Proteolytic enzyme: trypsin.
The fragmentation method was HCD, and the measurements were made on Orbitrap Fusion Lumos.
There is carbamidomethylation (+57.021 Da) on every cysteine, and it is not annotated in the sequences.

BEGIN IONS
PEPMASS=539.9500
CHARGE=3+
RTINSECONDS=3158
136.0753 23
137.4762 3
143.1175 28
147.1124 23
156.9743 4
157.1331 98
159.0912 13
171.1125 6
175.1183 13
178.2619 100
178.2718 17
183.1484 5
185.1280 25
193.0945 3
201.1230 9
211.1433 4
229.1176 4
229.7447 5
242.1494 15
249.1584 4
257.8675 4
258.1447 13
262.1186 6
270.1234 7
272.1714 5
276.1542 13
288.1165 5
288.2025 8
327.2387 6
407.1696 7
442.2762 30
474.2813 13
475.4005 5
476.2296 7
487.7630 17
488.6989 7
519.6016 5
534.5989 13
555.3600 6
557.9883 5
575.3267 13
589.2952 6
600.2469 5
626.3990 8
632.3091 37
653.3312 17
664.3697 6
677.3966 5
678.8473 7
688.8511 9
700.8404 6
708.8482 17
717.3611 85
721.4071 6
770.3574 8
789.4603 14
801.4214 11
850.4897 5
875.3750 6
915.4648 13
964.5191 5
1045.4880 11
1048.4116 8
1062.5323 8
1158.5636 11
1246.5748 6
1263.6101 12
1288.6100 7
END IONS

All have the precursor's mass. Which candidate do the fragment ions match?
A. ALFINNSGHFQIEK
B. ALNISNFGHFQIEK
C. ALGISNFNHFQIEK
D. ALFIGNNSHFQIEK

C.

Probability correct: 99%
Matched peaks:
147.1124,y1 +K
276.1542,y2 +E
664.3697,y5 +FQI
801.4214,y6 +H
915.4648,y7 +N
1062.5323,y8 +F
1263.6101,y10 +SN
632.3091,y10++
688.8511,y11++ +I
717.3611,y12++ +G
185.1280,b2 +AL
242.1494,b3 +G
258.1447,y2-H2O
1158.5636,y9-H2O
1246.5748,y10-NH3
708.8482,y12-NH3++
157.1331,a2
143.1175,internal-LG-CO
171.1125,internal-LG
201.1230,internal-IS
262.1186,internal-NF